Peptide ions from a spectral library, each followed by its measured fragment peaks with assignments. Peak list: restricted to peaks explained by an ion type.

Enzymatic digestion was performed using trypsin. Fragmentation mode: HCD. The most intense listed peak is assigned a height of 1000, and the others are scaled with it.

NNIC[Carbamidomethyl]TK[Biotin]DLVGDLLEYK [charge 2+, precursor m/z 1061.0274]
200.140   122 [int(NI-CO)] / 212.067   118 [b2-NH3] / 228.136   213 [int(NI)] / 229.094   1000 [b2] / 325.148   103 [b3-NH3] / 342.178   542 [b3] / 421.212   198 [y3-H2O] / 439.220   320 [y3] / 552.299   273 [y4] / 571.255   167 [int(TK[Biotin]D)]
665.387   317 [y5] / 731.287   250 [int(C[Carbamidomethyl]TK[Biotin]D)] / 837.436   895 [y7] / 936.503   373 [y8] / 1049.589   377 [y9] / 1164.618   618 [y10] / 1518.774   364 [y11] / 1619.851   346 [y12] / 1779.886   479 [y13]
Confidence in the match: 90%

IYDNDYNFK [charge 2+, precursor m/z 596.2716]
129.102   310 [y1-H2O] / 130.086   289 [y1-NH3] / 136.076   1000 [imm. Y] / 147.113   695 [y1] / 249.160   496 [a2] / 277.155   72 [b2] / 294.181   93 [y2] / 345.103   76 [int(DND)] / 393.143   61 [int(YDN)] / 408.225   161 [y3]
508.171   59 [int(YDND)] / 571.289   95 [y4] / 800.362   115 [y6] / 898.366   79 [b7] / 915.385   403 [y7] / 1078.445   275 [y8]
Confidence in the match: 99%